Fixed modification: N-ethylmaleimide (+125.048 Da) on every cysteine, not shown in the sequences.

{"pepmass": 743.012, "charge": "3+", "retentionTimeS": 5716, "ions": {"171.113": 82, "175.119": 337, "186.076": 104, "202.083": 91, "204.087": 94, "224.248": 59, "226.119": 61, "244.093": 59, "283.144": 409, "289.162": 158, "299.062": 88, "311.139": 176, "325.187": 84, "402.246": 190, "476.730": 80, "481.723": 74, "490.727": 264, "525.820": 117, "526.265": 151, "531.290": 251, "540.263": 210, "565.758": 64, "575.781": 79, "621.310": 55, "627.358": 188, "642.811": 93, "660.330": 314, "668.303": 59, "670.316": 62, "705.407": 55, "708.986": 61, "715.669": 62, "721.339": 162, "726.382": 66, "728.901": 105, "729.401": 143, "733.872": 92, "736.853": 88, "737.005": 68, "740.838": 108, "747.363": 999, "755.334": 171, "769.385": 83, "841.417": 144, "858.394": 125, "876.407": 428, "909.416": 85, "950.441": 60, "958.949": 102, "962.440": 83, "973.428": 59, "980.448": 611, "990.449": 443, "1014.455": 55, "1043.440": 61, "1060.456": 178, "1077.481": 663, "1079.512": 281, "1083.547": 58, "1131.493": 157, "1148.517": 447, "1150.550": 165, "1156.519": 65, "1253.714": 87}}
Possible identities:
1. YFNDKSPGAVASNESEELNR (99%)
PTMs: none
Theoretical neutral mass: 2226.0189 Da
Share of listed intensity explained: 78%
Bonds covered: 15 of 19
Observed mass: 2226.014 Da
Interpreted peaks:
m/z 175.119: y1
m/z 289.162: y2
m/z 402.246: y3
m/z 531.290: y4
m/z 660.330: y5
m/z 747.363: y6
m/z 876.407: y7
m/z 990.449: y8
m/z 1077.481: y9
m/z 1148.517: y10
m/z 736.853: y14(2+)
m/z 958.949: y18(2+)
m/z 311.139: b2
m/z 668.303: b5
m/z 755.334: b6
m/z 909.416: b8
m/z 980.448: b9
m/z 490.727: b9(2+)
m/z 1079.512: b10
m/z 540.263: b10(2+)
m/z 1150.550: b11
m/z 575.781: b11(2+)
m/z 740.838: b14(2+)
m/z 858.394: y7-18
m/z 973.428: y8-17
m/z 1060.456: y9-17
m/z 1131.493: y10-17
m/z 565.758: y10-18(2+)
m/z 950.441: y18-17(2+)
m/z 962.440: b9-18
m/z 481.723: b9-18(2+)
m/z 283.144: a2
m/z 737.005: precursor-18(3+)
m/z 171.113: internal AV
m/z 202.083: internal SN
m/z 226.119: internal PGA
m/z 244.093: internal NE
m/z 325.187: internal PGAV

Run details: The biological source of the sample is Drosophila melanogaster. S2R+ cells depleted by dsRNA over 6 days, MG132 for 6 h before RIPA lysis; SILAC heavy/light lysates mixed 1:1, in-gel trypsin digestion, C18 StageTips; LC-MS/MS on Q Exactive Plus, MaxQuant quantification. The sample: strain: S2R+; material: cells; genotype: control knockdown (lacZ dsRNA). Cleavage enzyme: trypsin. MS2 spectra: HCD, acquired on Q Exactive Plus.